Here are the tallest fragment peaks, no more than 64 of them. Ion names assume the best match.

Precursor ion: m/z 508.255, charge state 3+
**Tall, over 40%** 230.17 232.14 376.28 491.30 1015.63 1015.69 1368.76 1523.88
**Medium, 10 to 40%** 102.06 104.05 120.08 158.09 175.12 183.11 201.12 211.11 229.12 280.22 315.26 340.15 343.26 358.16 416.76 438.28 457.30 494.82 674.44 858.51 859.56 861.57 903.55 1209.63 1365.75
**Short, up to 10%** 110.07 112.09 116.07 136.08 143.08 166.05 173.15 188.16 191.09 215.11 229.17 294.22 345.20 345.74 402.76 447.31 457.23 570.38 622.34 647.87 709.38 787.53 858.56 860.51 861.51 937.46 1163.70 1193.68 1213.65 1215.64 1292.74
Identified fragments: a1 = 102.06; imm M = 104.05; a2 = 201.12; b2-H2O = 211.11; b2 = 229.12; intact tag = 230.17; b3-H2O = 340.15; b3 = 358.16; y1 = 376.28; b4 = 457.23; y2 = 491.30; y3 = 622.34; y4 = 709.38
Best hit: EVEVEVESMDK(+229.16)
Chance of being right: 0.99
Mods: a TMT 6/10/11-plex tag on K11; Monoisotopic mass: 1521.7435 Da; Backbone bonds with an ion: 7 of 10; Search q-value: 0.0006; From protein: Staphylococcal nuclease domain-containing protein 1 (SND1, Q7KZF4); Position in protein: 593-603; Species: Homo sapiens

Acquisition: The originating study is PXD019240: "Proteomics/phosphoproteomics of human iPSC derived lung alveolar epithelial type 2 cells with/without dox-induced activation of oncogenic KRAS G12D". The sample was taken from Homo sapiens. Recorded for this sample: strain: iPSC line with NKX2-1 GFP and SFTPC tdTomato reporters; material: iPSC-derived alveolar epithelial type 2 cells; genotype: doxycycline-inducible KRAS G12D in AAVS1; extract: whole proteome; tmt mix: doxycycline vs vehicle. For digestion, trypsin was used. Which instrument? Q Exactive HF-X. These are deconvoluted peaks, so an ion of higher charge, the precursor included, can appear at its 1+ m/z.